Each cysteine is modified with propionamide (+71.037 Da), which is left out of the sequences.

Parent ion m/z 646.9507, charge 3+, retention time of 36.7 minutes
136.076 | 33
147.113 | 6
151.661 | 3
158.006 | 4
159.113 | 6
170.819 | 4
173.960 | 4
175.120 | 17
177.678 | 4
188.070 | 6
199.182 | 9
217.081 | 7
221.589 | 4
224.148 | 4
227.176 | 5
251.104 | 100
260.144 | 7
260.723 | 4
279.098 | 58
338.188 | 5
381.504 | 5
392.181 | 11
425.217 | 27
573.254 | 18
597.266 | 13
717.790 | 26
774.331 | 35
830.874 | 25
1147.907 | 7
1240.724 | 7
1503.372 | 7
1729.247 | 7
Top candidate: DYLLCDYNRDGDSYR
Estimated probability: 0.99
PTMs: only the fixed ones
Monoisotopic mass: 1937.8214 Da
Mass error: +4.6 ppm
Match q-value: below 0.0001
Species: Homo sapiens
Peak assignments: immonium Y 136.076, y1 175.120, LL-CO internal 199.182, LL internal 227.176, a2 251.104, b2 279.098, y2 338.188, b3 392.181, y3 425.217, y9^2 573.254, y5 597.266, y11^2 717.790, y12^2 774.331, y13^2 830.874

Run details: The sample material stems from Homo sapiens. Experimental condition: material: primary hepatic stellate cells; treatment: vehicle (PBS); time: 2 h; extract: anti-His tag co-immunoprecipitation. Proteolytic enzyme: trypsin. The measurements used Orbitrap Fusion as the mass spectrometer and HCD for fragmentation.